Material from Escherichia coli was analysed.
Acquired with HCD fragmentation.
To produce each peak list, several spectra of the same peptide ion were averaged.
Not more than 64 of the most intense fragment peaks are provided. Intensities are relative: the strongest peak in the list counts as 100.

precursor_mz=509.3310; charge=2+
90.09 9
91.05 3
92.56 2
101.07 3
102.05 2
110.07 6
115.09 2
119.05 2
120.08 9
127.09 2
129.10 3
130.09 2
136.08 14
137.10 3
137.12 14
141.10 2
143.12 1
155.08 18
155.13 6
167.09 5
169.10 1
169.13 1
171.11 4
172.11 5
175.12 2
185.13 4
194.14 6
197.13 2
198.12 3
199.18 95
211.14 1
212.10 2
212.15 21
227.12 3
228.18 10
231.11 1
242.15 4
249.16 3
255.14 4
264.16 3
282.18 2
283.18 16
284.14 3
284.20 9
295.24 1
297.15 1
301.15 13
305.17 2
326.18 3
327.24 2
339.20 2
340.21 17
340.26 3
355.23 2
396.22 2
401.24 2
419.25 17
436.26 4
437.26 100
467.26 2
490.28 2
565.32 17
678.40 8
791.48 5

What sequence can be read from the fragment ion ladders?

Taking the precursor at m/z 509.3310 with its charge of 2+, we get a neutral mass of 1016.647 Da.

From the C-terminus, the y series, with water plus one proton (19.018) as its origin:
y1 155.13: +136.11 = K(+8.01)
y2 212.15: +57.02 = G
y3 283.18: +71.03 = A
y4 340.21: +57.03 = G
y5 437.26: +97.05 = P
y? 565.32: +128.06 = perhaps Q, or A + G (order unknown)
y? 678.40: +113.08 = L/I
y? 791.48: +113.08 = L/I
The gap from the last y ion to the whole peptide (MH+) is 226.17, which corresponds to maybe L/I + L/I

So far the sequence reads (226.17 Da)LL(128.06 Da)PGAGK(+8.01), with masses in place of the unread parts. Leu and Ile weigh the same, so both are written L.

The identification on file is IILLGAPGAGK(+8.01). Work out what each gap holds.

226.17: II, 226.168 by calculation
128.06: GA, 128.059 by calculation
Calculated mass 1016.647 Da; observed 1016.647 Da.

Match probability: 99%
Explained peaks:
155.13 y1
212.15 y2
283.18 y3
340.21 y4
437.26 y5
565.32 y7
678.40 y8
791.48 y9
340.26 b3
137.12 y1-18
194.14 y2-18
199.18 a2
127.09 int(PG-28)
141.10 int(AP-28)
143.12 int(LG-28)
155.08 int(PG)
169.10 int(AP)
171.11 int(LG)
242.15 int(LGA)
284.20 int(LLG)
297.15 int(APGA)
339.20 int(LGAP)
355.23 int(LLGA)